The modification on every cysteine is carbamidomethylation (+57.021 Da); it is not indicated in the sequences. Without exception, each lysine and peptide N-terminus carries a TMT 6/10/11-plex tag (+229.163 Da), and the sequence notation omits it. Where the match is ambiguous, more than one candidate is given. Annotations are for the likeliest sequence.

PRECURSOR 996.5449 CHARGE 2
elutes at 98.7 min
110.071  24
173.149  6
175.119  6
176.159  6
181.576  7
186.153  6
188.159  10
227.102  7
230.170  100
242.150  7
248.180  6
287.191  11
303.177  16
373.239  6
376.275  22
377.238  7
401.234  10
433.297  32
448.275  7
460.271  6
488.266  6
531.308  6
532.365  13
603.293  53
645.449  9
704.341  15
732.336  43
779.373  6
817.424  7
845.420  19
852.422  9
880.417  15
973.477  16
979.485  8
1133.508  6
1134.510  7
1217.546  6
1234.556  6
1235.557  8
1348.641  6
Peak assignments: tag ion 230.170 | int(LQ) 242.150 | b1 287.191 | a2 373.239 | y1 376.275 | b2 401.234 | y2 433.297 | a3 460.271 | b3 488.266 | y3 532.365 | b4 603.293 | y4 645.449 | a5 704.341 | b5 732.336 | a6 817.424 | b6 845.420 | b7 973.477 | b8 1133.508 | b8 iso1 1134.510 | b9 1234.556 | b9 iso1 1235.557
Peptide matches:
#1 GNSDELQCTLLVGK	firm, 99%
Theoretical neutral mass: 1991.0763 Da
Precursor error: -0.5 ppm
Matched intensity: 71%
Cleavages seen: 13 of 13
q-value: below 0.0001
Organism: Mus musculus

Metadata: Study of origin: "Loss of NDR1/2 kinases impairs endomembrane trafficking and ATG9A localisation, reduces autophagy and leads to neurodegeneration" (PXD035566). The sample originates from Mus musculus. Experimental condition: strain: C57BL/6J background; material: hippocampus; time: postnatal day 20; extract: total proteome (phospho-enrichment flow-through), high-pH reversed-phase fraction; tmt mix: 5 control and 5 Ndr1/2 double knockout hippocampi; fraction: high-pH fraction 4. The digestion used trypsin. These are HCD spectra acquired on Orbitrap Eclipse.